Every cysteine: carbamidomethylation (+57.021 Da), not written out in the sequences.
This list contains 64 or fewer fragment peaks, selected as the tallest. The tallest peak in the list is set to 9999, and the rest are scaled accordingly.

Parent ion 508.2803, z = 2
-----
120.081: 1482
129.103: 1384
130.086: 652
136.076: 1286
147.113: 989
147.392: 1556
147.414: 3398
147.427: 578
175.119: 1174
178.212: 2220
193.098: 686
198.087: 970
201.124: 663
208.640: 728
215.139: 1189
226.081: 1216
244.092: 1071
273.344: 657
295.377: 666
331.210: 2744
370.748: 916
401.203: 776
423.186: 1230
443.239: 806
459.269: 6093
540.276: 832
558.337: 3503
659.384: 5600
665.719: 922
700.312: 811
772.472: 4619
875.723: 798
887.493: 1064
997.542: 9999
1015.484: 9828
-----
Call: QDLTVQGVR
Confidence: 99%
Modifications: none | Theoretical neutral mass: 1014.5458 Da | Precursor error: +0.2 ppm | Share of listed intensity explained: 38% | From protein: Leukocyte receptor cluster member 8 homolog (LOC113495723, A0A7E5VQ66) | Taxon: Trichoplusia ni | Measured neutral mass: 1014.546 Da
Peak labels: 175.119 y1; 226.081 b2-H2O; 244.092 b2; 331.210 y3; 459.269 y4; 540.276 b5-NH3; 558.337 y5; 659.384 y6; 772.472 y7; 887.493 y8

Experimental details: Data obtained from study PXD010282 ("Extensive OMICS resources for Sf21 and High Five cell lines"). Organisms in this study: Spodoptera frugiperda and Trichoplusia ni. The sample: strain: High Five; material: cells; extract: tryptic peptides, high pH reversed-phase prefractionated; method: MaxQuant Andromeda peak list, HCD FTMS. Proteolytic enzyme: trypsin. The peak lists were processed by MaxQuant, which moves fragments of known charge to their 1+ m/z.